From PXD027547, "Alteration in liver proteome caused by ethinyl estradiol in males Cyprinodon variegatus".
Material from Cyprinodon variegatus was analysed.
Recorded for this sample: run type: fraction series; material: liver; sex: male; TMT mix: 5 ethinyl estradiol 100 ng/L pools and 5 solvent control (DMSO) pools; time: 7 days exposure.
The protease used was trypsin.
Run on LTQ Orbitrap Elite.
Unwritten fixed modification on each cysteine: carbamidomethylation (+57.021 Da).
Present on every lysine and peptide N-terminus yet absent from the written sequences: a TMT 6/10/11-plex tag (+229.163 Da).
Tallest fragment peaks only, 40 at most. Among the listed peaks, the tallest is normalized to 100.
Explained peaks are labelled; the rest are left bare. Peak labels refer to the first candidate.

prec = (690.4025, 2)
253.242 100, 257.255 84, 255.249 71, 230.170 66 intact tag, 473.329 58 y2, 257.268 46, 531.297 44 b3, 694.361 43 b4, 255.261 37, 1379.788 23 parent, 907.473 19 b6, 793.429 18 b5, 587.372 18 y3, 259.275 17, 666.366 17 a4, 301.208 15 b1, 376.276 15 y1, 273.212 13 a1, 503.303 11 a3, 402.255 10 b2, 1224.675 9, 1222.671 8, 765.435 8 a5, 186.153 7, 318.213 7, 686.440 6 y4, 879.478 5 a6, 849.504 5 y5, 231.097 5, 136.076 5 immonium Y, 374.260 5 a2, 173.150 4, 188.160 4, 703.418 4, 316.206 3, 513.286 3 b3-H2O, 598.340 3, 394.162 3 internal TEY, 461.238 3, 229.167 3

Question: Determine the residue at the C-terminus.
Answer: Lysine (K)

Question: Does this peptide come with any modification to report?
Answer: None.

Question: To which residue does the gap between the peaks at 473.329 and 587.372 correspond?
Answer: The gap amounts to 114.043; the matching residue is asparagine (N) at residue mass 114.043.

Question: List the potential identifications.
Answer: ATEYVNPK
How sure: very strong

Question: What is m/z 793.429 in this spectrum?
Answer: The peak at m/z 793.429 is the ion b5, which here means the first 5 residues (ATEYV), charge 1+.